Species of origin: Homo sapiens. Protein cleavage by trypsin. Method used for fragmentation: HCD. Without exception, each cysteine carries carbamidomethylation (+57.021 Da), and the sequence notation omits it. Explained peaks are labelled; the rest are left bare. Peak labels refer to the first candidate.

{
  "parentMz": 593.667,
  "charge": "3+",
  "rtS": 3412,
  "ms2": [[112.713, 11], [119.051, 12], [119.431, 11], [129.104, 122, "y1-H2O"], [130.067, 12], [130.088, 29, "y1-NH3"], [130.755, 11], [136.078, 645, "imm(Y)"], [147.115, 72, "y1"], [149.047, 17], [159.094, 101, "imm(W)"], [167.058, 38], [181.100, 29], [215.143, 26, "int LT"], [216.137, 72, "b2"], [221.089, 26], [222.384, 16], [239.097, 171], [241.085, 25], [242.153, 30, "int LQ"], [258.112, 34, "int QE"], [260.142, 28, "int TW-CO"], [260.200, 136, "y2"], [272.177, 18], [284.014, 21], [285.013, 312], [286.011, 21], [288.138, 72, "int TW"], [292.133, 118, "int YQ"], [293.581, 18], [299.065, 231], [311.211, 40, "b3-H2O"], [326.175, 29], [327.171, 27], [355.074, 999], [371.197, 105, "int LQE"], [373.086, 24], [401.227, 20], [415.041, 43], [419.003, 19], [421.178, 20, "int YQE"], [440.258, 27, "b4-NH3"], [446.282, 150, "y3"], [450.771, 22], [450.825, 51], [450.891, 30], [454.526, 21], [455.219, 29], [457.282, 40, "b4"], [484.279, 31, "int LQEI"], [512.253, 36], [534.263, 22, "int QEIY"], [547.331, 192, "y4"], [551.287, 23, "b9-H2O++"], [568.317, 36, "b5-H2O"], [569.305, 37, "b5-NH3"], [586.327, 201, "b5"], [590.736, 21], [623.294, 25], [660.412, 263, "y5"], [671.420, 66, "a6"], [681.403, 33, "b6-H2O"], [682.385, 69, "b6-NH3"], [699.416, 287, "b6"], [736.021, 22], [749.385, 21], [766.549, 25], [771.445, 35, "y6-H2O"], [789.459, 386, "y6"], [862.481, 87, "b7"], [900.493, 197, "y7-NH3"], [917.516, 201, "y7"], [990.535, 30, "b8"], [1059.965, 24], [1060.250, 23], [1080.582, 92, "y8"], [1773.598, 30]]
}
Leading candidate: SKLQEIYQELTWLK (0.99)
Modified residues: none
Molecular formula: C83H131N19O24
Backbone bonds with an ion: 11 of 13
Protein match: CD209 antigen (CD209, Q9NNX6)
Residues: 141-154